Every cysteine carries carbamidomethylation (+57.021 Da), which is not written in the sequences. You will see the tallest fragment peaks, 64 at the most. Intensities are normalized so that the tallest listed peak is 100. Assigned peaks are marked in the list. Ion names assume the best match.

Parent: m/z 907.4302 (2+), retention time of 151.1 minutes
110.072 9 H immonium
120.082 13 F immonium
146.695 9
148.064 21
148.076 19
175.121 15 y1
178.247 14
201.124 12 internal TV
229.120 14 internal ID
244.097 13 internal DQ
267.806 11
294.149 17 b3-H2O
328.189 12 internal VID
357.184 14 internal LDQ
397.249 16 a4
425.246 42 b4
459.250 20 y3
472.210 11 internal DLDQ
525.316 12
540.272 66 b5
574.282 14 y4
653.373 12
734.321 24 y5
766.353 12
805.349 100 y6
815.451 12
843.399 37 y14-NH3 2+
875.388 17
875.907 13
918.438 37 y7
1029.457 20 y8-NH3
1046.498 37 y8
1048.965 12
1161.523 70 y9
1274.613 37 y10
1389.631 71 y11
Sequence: (-17.03)-QTVIDLDQLACDFHR
P(correct): 0.99
Also possible: none found
PTMs: cyclisation to pyroglutamate on the N-terminus; Molecular formula: C78H120N22O26S; Calculated monoisotopic mass: 1812.8465 Da; Error: -0.4 ppm; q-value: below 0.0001; Source protein: Methyltransferase domain-containing protein (metl-13, Q17539); Residues: 423-437; Organism: Caenorhabditis elegans; Measured neutral mass: 1812.846 Da; Residues whose order the peaks leave open: Q1-I4, F13-H14

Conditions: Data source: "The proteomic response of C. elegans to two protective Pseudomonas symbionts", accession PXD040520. The sample comes from Caenorhabditis elegans. Sample conditions: material: whole body; genotype: wild type; treatment: Pseudomonas lurida MYb11; time: 12 h post L4 (young adult); medium: peptone-free medium plates. Proteins were proteolysed with trypsin. Fragment spectra were generated by HCD and measured on Orbitrap Fusion Lumos.